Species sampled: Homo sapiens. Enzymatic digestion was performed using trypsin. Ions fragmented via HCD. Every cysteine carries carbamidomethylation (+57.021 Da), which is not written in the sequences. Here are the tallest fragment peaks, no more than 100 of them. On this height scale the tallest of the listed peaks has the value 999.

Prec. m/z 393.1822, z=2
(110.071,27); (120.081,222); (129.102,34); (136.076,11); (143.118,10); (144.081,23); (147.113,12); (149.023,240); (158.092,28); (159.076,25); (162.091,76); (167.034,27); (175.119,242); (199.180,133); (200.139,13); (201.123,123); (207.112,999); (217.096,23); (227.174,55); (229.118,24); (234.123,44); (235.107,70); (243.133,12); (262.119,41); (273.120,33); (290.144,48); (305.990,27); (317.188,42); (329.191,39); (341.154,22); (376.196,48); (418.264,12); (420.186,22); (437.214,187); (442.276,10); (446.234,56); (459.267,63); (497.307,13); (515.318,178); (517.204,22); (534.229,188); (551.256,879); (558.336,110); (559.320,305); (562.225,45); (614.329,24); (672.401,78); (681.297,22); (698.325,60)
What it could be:
1) SFNFDR | 99%
Mods: none; Calculated monoisotopic mass: 784.3504 Da; Intensity explained: 62%; Bonds covered: 5 of 5; Source protein: Centromere-associated protein E (CENPE, Q02224); Species: Homo sapiens; Precursor neutral mass: 784.350 Da
Peak labels: 120.081 = immonium F, 158.092 = y1-NH3, 175.119 = y1, 207.112 = a2, 217.096 = b2-H2O, 234.123 = int(FN-CO), 235.107 = b2, 262.119 = int(FN), 273.120 = y2-NH3, 290.144 = y2, 341.154 = y5-NH3++, 420.186 = y3-NH3, 437.214 = y3, 534.229 = y4-NH3, 551.256 = y4, 681.297 = y5-NH3, 698.325 = y5